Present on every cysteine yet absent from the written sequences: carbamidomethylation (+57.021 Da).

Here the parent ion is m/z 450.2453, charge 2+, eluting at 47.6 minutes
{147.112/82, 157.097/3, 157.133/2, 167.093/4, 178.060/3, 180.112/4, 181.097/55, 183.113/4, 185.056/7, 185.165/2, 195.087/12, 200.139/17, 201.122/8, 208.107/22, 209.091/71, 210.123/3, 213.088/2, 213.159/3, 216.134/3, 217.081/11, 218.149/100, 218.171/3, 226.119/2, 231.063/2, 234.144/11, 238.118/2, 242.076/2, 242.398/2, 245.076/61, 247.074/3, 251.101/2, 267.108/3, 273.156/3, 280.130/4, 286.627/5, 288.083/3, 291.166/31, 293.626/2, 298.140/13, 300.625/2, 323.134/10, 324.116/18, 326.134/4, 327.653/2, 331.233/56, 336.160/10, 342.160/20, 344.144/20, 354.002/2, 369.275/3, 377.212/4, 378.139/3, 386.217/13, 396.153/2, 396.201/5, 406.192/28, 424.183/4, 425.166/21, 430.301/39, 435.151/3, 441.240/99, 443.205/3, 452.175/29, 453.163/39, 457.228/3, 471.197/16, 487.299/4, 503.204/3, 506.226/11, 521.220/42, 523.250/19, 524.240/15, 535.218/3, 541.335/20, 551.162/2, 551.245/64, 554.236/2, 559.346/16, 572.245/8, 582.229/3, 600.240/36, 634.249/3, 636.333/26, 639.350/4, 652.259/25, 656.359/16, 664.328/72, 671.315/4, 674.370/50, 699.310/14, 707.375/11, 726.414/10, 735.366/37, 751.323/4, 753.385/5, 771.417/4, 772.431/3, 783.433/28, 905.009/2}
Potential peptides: {"QPDEVLAK": "near certain"}
Elemental formula: C39H66N10O14; Error: +0.1 ppm; Cleavages seen: 7 of 7; Source protein: Lipoprotein (Bd3070, Q6MIS8); Position in protein: 254-261; Protein's organism: Bdellovibrio bacteriovorus
Ions assigned: [(147.112, "y1"), (185.165, "VL-CO internal"), (200.139, "y2-H2O"), (201.122, "y2-NH3"), (208.107, "b2-H2O"), (209.091, "b2-NH3"), (213.088, "PD internal"), (213.159, "VL internal"), (217.081, "DE-CO internal"), (218.149, "y2"), (226.119, "b2"), (245.076, "DE internal"), (323.134, "b3-H2O"), (324.116, "b3-NH3"), (326.134, "DEV-H2O internal"), (331.233, "y3"), (344.144, "DEV internal"), (377.212, "y7-H2O^2"), (386.217, "y7^2"), (430.301, "y4"), (441.240, "parent-H2O^2"), (452.175, "b4-H2O"), (453.163, "b4-NH3"), (457.228, "DEVL internal"), (541.335, "y5-H2O"), (551.245, "b5-H2O"), (559.346, "y5"), (656.359, "y6-H2O"), (664.328, "b6-H2O"), (674.370, "y6"), (735.366, "b7-H2O"), (753.385, "b7"), (771.417, "y7")]
Probable second peptide in the scan: FGHEEVMDDGSK, charge 3, m/z 450.86; its peaks: y2 234.144, y3 291.166, y4 406.192, b4 471.197, y5 521.220, b5 600.240, y6 652.259, b6 699.310, y7 751.323

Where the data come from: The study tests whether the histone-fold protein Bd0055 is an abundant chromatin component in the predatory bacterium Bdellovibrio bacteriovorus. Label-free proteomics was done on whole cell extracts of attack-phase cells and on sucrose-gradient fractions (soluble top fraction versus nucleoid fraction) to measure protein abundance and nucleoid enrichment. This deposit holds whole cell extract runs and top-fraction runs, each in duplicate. Experimental condition: organism: Bdellovibrio bacteriovorus; material: cells; extract: whole cell extract; method: Q Exactive, HCD, 120 min gradient. For digestion, trypsin was used. Ions fragmented via HCD.